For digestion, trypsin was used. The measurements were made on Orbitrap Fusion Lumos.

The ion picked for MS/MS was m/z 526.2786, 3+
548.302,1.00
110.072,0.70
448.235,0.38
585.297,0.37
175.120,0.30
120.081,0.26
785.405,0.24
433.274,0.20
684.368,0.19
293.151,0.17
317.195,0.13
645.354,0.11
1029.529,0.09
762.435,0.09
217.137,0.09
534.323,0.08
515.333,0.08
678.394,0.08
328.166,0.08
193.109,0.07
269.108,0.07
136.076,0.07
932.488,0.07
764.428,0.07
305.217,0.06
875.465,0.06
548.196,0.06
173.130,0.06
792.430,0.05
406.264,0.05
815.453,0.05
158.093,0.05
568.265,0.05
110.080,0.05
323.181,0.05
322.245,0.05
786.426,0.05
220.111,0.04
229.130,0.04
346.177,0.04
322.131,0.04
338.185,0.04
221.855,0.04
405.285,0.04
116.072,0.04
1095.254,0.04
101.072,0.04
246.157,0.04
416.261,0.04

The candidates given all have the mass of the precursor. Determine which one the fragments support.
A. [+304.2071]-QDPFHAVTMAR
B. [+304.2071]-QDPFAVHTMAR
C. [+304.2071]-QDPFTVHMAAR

The answer is C, [+304.2071]-QDPFTVHMAAR. Matches (b and y ions) = 9 for A, 9 for B and 14 for C.

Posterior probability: 0.90
Annotated peaks: 101.072 immonium Q; 110.072 immonium H; 120.081 immonium F; 158.093 y_1-NH3; 175.120 y_1; 229.130 y_2-NH3; 246.157 y_2; 269.108 int. HM; 293.151 y_5(2+); 305.217 cleaved tag; 317.195 y_3; 328.166 int. PFT-H2O; 338.185 int. TVH; 346.177 int. PFT; 405.285 a_1; 433.274 b_1; 448.235 y_4; 548.302 b_2; 568.265 y_5-NH3; 585.297 y_5; 645.354 b_3; 684.368 y_6; 764.428 a_4; 785.405 y_7; 792.430 b_4; 875.465 b_5-H2O; 932.488 y_8; 1029.529 y_9